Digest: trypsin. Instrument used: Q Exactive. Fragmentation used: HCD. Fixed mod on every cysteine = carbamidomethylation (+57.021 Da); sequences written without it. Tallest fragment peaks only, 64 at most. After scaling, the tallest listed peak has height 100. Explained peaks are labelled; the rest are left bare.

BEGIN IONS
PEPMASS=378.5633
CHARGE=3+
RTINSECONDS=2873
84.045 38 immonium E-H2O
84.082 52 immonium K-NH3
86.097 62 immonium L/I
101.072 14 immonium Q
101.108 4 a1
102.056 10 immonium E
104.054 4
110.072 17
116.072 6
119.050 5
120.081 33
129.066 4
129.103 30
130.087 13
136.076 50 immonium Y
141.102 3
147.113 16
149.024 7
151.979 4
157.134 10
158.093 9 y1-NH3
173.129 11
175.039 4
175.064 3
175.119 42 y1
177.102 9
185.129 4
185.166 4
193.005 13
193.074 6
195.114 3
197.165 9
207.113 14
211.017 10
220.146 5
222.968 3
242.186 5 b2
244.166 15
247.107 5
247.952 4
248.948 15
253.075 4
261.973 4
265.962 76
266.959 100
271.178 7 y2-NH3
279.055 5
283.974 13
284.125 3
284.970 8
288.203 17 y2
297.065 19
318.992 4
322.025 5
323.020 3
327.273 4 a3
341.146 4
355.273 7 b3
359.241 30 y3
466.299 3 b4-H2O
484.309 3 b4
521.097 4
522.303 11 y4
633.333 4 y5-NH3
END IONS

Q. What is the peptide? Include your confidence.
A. KLIEQYALR
Conf.: 99%
Could also be: none close

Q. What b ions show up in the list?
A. b2, b3 and b4.

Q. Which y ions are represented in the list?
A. y1, y2, y3 and y4.

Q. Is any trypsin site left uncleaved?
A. 1, on the C-terminal side of K1.